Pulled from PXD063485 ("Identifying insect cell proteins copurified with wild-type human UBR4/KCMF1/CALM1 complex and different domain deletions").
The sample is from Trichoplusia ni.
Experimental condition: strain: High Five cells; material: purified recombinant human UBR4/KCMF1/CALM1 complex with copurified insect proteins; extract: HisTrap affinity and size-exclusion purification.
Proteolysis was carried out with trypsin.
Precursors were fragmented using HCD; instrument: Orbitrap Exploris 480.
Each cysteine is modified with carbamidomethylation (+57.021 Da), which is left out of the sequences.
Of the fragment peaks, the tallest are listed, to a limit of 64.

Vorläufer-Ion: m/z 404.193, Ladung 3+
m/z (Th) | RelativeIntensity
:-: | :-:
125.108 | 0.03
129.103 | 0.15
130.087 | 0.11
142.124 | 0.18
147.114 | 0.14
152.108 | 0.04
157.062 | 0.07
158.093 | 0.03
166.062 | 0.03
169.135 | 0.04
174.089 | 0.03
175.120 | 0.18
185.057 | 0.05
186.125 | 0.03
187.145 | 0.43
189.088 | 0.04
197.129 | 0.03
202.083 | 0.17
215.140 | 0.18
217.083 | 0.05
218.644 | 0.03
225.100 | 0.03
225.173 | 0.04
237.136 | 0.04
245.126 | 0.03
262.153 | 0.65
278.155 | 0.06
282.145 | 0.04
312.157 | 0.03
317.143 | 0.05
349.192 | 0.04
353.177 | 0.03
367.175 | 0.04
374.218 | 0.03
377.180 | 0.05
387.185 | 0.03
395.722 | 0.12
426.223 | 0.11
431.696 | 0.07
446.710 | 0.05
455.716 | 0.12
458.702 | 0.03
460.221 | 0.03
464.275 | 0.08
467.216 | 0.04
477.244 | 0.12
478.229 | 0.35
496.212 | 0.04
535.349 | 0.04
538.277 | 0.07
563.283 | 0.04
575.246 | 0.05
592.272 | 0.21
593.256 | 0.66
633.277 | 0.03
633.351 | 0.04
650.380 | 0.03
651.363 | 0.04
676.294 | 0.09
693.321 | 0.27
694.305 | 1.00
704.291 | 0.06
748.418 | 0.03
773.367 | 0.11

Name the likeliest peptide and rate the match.
1. SNVHSAHEAMK: 99%

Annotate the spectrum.
- y1, 147.114
- y2, 278.155
- y3, 349.192
- y7, 773.367
- y7++, 387.185
- y8++, 455.716
- b2, 202.083
- b7++, 367.175
- b8++, 431.696
- b9++, 467.216
- y1-H2O, 129.103
- y1-NH3, 130.087
- y4-H2O, 460.221
- y8-H2O++, 446.710
- b2-NH3, 185.057
- b9-NH3++, 458.702
- a2, 174.089

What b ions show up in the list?
b2, b7, b8 and b9.

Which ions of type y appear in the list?
y1, y2, y3, y7 and y8.

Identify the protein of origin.
Eukaryotic translation initiation factor 3 subunit M (LOC113508254, A0A7E5X1G5), residues 360 to 370.